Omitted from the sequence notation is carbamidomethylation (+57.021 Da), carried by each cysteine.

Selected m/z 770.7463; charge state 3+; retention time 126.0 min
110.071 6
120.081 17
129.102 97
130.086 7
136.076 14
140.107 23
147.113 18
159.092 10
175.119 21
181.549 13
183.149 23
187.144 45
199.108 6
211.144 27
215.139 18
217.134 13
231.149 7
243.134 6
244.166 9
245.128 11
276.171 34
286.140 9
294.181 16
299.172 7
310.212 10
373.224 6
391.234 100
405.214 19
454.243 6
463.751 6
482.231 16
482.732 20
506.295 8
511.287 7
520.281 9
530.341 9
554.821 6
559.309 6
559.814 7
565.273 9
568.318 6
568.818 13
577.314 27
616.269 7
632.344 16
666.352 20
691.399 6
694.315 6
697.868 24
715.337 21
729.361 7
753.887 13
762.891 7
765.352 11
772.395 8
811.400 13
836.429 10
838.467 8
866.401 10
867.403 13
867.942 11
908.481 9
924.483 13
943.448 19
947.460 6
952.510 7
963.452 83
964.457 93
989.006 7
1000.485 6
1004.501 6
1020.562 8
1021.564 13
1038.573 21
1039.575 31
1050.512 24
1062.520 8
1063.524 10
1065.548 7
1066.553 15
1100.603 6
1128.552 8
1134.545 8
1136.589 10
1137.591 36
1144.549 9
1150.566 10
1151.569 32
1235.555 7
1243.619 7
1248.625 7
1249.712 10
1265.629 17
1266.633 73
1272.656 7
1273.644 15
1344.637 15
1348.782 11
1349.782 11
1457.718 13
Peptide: no reliable match

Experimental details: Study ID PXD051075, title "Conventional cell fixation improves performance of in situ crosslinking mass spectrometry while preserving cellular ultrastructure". Species in the dataset: Escherichia coli and Homo sapiens. The digest was prepared with trypsin. Tandem mass spectra were obtained on Orbitrap Eclipse by means of HCD fragmentation.